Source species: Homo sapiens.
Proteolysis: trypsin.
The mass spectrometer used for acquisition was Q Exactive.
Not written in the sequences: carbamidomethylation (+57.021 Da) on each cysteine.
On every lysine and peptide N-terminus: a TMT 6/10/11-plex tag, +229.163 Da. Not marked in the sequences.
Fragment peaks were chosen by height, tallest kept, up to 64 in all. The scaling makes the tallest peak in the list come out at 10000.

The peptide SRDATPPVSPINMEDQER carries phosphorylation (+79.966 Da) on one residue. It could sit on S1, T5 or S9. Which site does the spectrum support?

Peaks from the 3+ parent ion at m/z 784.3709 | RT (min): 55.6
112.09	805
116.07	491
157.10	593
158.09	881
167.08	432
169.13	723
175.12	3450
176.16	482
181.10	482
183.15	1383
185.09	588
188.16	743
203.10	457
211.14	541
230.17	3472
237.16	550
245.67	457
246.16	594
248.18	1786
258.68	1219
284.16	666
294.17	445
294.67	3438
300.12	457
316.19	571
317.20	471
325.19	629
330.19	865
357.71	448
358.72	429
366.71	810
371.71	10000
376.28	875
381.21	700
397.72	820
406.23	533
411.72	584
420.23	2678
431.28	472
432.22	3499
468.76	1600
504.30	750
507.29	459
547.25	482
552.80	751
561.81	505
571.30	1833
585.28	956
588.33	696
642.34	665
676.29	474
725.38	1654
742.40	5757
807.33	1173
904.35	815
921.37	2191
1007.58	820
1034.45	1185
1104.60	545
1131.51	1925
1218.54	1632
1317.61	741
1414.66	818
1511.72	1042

Placement on T5 fits b3++ at 294.67, b4++ at 330.19 and b3 at 588.33; placement on S1 does not. Agreement with y10 at 1218.54, y12 at 1414.66 and y13 at 1511.72 is found for T5 but not for S9. SRDAT[Phospho]PPVSPINMEDQER, modified at T5.

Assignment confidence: high, 99%
What each peak is:
112.09  Imm-R-NH3
157.10  int(SP-CO)
158.09  y1-NH3
167.08  int(SP-H2O)
175.12  y1
183.15  int(PI-CO)
185.09  int(SP)
211.14  int(PI)
230.17  whole tag
237.16  b2++
284.16  int(PVS)
294.67  b3++
317.20  b1
325.19  int(PIN)
330.19  b4++
371.71  b5-H3PO4++
381.21  int(PPVS)
420.23  b6-H3PO4++
432.22  y3
468.76  b7-H3PO4++
547.25  y4
561.81  b9-H3PO4++
571.30  b3-NH3
588.33  b3
642.34  b4-NH3
676.29  y5
742.40  b5-H3PO4
807.33  y6
904.35  y7-NH3
921.37  y7
1034.45  y8
1131.51  y9
1218.54  y10
1317.61  y11
1414.66  y12
1511.72  y13